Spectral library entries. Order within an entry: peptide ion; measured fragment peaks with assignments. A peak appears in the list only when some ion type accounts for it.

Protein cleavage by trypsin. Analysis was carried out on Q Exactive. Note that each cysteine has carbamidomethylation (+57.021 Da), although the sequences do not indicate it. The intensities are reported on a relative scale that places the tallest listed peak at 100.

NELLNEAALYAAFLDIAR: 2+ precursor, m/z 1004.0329
```
peak 175.120 24 = y1
peak 226.083 15 = b2-H2O
peak 244.093 82 = b2
peak 300.156 18 = int. DIA
peak 357.176 100 = b3
peak 359.240 30 = y3
peak 805.460 23 = y7
peak 876.490 30 = y8
peak 1039.552 72 = y9
peak 1152.633 69 = y10
peak 1223.676 71 = y11
peak 1294.714 48 = y12
peak 1423.758 27 = y13
peak 1537.808 36 = y14
peak 1650.876 40 = y15
```
P(correct): 0.99

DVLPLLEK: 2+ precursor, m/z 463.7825
```
peak 72.081 16 = Imm-V
peak 84.045 2 = Imm-E-H2O
peak 84.082 8 = Imm-K-NH3
peak 86.097 90 = Imm-L/I
peak 88.040 3 = a1
peak 129.102 16 = y1-H2O
peak 130.086 5 = y1-NH3
peak 147.113 14 = y1
peak 183.149 14 = int. LP-CO
peak 187.108 100 = a2
peak 199.181 5 = int. LL-CO
peak 211.144 28 = int. LP
peak 215.103 39 = b2
peak 215.139 1 = int. LE-CO
peak 227.176 4 = int. LL
peak 243.133 4 = int. LE
peak 258.145 7 = y2-H2O
peak 276.156 9 = y2
peak 300.192 10 = y5²⁺
peak 324.229 18 = int. LPL
peak 389.240 21 = y3
peak 437.313 3 = int. LPLL
peak 453.271 15 = int. PLLE
peak 502.323 10 = y4
peak 581.366 2 = y5-H2O
peak 599.377 61 = y5
peak 694.447 3 = y6-H2O
peak 712.461 31 = y6
```
P(correct): 0.99

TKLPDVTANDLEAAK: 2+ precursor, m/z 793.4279
```
peak 129.103 28 = y1-H2O
peak 130.087 3 = y1-NH3
peak 147.113 5 = y1
peak 185.092 2 = int. PD-CO
peak 200.140 1 = y2-H2O
peak 212.140 2 = b2-H2O
peak 213.087 8 = int. PD
peak 213.124 1 = b2-NH3
peak 218.150 3 = y2
peak 230.150 29 = b2
peak 289.188 5 = y3
peak 312.155 5 = int. PDV
peak 325.224 14 = b3-H2O
peak 326.172 1 = int. LPD
peak 343.235 33 = b3
peak 402.163 2 = int. TAND
peak 413.205 4 = int. PDVT
peak 418.231 2 = y4
peak 484.242 2 = int. PDVTA
peak 531.314 7 = y5
peak 646.343 3 = y6
peak 760.383 6 = y7
peak 831.423 10 = y8
peak 932.470 24 = y9
peak 1031.542 12 = y10
peak 1146.564 10 = y11
peak 1226.602 1 = y12-NH3
peak 1243.616 100 = y12
peak 1356.700 8 = y13
```
P(correct): 0.99

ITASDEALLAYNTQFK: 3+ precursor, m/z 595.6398
```
peak 101.070 3 = Imm-Q
peak 102.055 3 = Imm-E
peak 120.081 7 = Imm-F
peak 129.102 11 = y1-H2O
peak 130.086 6 = y1-NH3
peak 136.075 100 = Imm-Y
peak 145.097 1 = int. TA-CO
peak 147.112 9 = y1
peak 157.133 4 = int. AL-CO
peak 173.091 3 = int. TA
peak 185.127 1 = int. AL
peak 187.143 5 = a2
peak 197.127 3 = b2-H2O
peak 198.086 3 = int. NT-H2O
peak 201.086 4 = int. EA
peak 207.112 8 = int. AY-CO
peak 215.138 5 = b2
peak 216.097 2 = int. NT
peak 230.112 5 = int. TQ
peak 235.107 2 = int. AY
peak 245.076 3 = int. DE
peak 268.165 1 = b3-H2O
peak 278.112 4 = int. YN
peak 294.181 5 = y2
peak 316.114 4 = int. DEA
peak 332.107 3 = int. SDE
peak 375.150 2 = int. TASD
peak 379.160 1 = int. YNT
peak 403.146 5 = int. ASDE
peak 404.226 1 = y3-H2O
peak 405.211 4 = y3-NH3
peak 422.241 2 = y3
peak 488.236 1 = b5
peak 523.283 4 = y4
peak 599.264 1 = b6-H2O
peak 620.306 2 = y5-NH3
peak 637.327 8 = y5
peak 670.302 5 = b7-H2O
peak 688.313 6 = b7
peak 783.371 5 = y6-NH3
peak 800.391 18 = y6
peak 871.426 16 = y7
peak 984.504 4 = y8
```
P(correct): 0.99

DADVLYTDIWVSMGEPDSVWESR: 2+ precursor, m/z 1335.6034
```
peak 136.075 18 = Imm-Y
peak 159.091 11 = Imm-W
peak 175.118 14 = y1
peak 187.072 23 = b2
peak 187.107 10 = int. VS
peak 262.150 54 = y2
peak 277.154 9 = int. LY
peak 302.098 82 = b3
peak 328.185 19 = int. DVL
peak 401.165 85 = b4
peak 514.250 46 = b5
peak 577.267 27 = y4
peak 763.370 85 = y6
peak 975.451 100 = y8
peak 1161.508 18 = y10
peak 1162.501 19 = y10 M+1
peak 1379.574 81 = y12
peak 1478.652 53 = y13
peak 1664.717 81 = y14
```
P(correct): 0.99